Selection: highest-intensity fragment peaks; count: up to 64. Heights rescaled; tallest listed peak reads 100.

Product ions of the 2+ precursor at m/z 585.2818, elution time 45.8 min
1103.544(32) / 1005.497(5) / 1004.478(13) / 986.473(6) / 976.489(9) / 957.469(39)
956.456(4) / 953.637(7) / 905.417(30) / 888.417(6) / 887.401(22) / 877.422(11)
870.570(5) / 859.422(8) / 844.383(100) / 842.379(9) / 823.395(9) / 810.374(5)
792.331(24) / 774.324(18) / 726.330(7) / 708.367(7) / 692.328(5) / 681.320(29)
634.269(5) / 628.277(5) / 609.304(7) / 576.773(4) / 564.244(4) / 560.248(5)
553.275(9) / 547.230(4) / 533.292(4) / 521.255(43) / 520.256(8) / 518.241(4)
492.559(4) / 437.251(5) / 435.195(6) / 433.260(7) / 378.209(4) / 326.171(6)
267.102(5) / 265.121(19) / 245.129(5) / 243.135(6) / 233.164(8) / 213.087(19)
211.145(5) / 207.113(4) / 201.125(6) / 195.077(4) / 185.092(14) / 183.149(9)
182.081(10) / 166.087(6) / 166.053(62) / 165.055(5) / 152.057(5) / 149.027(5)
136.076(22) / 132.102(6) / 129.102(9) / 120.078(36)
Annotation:
| m/z | ion |
|---|---|
| 136.076 | imm. Y |
| 182.081 | y1+ |
| 185.092 | a2+ |
| 195.077 | b2-H2O+ |
| 213.087 | b2+ |
| 326.171 | b3+ |
| 437.251 | y3+ |
| 564.244 | int(YEDR) |
| 681.320 | y5+ |
| 844.383 | y6+ |
| 957.469 | y7+ |
Shortlist:
* DPIYEDRVY	98%
Mods: none; Theoretical neutral mass: 1168.5401 Da; Precursor mass error: +7.7 ppm; Share of listed intensity explained: 31%; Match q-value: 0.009

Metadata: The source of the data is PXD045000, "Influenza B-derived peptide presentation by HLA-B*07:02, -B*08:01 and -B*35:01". Species: Homo sapiens. Data were acquired on peptides that had not been treated with a protease. Spectrometer: Q Exactive.